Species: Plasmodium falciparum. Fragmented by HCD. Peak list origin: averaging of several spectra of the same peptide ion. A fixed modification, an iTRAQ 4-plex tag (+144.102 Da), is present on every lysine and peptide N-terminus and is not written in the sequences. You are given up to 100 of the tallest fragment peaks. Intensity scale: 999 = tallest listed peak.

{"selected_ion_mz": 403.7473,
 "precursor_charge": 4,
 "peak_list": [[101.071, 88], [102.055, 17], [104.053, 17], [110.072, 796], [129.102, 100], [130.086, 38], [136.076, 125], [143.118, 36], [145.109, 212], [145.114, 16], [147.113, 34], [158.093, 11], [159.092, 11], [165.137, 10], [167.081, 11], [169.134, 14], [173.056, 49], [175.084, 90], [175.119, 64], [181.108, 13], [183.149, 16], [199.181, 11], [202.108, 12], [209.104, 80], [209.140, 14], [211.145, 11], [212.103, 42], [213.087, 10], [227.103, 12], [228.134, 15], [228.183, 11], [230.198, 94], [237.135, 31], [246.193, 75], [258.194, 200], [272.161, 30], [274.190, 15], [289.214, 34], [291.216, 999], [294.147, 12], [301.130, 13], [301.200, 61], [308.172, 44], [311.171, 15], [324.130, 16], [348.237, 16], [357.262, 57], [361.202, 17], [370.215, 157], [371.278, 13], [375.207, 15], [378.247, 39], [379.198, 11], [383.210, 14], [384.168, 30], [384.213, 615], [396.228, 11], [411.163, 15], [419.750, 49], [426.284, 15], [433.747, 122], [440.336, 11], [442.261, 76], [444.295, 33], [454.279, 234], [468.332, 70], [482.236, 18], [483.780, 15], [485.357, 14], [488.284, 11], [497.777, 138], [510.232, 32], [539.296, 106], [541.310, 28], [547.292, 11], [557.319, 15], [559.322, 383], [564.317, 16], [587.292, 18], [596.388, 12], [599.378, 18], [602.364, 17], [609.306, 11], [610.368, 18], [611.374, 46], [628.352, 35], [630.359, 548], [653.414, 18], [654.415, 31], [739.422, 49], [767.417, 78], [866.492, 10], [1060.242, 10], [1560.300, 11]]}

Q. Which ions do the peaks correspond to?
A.
mz,ion
101.071,Imm-Q
110.072,Imm-H
145.109,tag ion
181.108,internal AH-CO
209.104,internal AH
209.140,internal HV-CO
228.134,internal VQ
230.198,a1
237.135,internal HV
258.194,b1
274.190,y1-NH3
291.216,y1
308.172,internal AHV
324.130,internal DAH
357.262,b2
375.207,b6-H2O 2+
384.213,b6 2+
411.163,internal SDAH
426.284,b3-H2O
433.747,b7 2+
442.261,internal VQTL
444.295,b3
497.777,b8 2+
539.296,b9-H2O 2+
541.310,b4-H2O
559.322,b4
602.364,a5
630.359,b5
739.422,a6
767.417,b6
866.492,b7

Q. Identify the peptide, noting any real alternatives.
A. IVSDAHVQTLLK (0.99)

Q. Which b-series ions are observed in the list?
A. b1, b2, b3, b4, b5, b6, b7 and b8.

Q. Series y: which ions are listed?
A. y1.

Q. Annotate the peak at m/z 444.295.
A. The ion b3 gives the peak at m/z 444.295; it corresponds to the first 3 residues (IVS), charge 1+.